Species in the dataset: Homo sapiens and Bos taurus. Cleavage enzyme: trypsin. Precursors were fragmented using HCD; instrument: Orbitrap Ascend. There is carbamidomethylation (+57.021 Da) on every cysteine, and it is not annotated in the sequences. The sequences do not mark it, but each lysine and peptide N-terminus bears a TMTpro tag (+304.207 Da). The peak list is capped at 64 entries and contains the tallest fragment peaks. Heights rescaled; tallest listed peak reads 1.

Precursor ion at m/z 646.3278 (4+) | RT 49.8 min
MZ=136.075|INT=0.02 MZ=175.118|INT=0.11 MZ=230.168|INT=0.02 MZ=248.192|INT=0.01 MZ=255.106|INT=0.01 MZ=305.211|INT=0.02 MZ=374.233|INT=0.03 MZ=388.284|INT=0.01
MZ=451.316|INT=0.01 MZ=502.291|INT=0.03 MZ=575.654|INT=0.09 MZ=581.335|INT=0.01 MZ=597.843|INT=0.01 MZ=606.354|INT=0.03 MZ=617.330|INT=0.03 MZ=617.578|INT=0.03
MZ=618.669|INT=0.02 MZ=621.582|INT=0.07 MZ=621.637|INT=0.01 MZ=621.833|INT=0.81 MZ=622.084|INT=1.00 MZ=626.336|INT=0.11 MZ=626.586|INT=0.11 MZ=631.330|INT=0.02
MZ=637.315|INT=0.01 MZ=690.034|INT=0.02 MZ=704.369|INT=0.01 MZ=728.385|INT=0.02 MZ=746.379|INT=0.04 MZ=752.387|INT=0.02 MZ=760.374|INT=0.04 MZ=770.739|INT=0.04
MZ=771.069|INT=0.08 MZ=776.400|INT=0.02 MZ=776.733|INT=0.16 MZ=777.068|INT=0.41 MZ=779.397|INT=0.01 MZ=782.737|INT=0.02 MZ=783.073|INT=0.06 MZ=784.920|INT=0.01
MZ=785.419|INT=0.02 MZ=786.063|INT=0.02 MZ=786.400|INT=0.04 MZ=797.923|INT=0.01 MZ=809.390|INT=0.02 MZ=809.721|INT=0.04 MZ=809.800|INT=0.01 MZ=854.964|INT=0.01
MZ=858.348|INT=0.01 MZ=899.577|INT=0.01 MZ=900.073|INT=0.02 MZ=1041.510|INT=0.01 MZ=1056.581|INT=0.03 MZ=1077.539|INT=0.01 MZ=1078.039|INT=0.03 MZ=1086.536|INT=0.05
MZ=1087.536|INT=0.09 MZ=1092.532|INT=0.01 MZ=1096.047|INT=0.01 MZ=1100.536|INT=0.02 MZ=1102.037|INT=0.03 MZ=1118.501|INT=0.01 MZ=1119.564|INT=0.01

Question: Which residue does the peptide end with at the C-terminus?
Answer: Arginine, written R.

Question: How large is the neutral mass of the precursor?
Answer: 2581.282 Da, where the mass equals 4 times (m/z − 1.00728).

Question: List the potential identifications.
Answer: S(+79.97)QEELREDKAYQLER 0.99

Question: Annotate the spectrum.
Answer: precursor-H3PO4 4+ 13C (622.084); precursor-H3PO4 4+ (621.833); y1 (175.118); y11 3+ (575.654); b4-H3PO4 (760.374); b2-H3PO4 (502.291); y7 2+ (606.354); immonium Y (136.075); tag ion (305.211); y9 2+ (728.385); y12 3+ (618.669); b3-H3PO4 (631.330); y14 3+ (704.369); y10-NH3 2+ (797.923); y6 (779.397); y7-NH3 2+ (597.843); b8-H3PO4 2+ (637.315); b4 (858.348)

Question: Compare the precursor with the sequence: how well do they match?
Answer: The m/z calculates to 646.3331, so the error is -8.3 ppm.

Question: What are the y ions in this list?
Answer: y1, y6, y7, y9, y11, y12 and y14.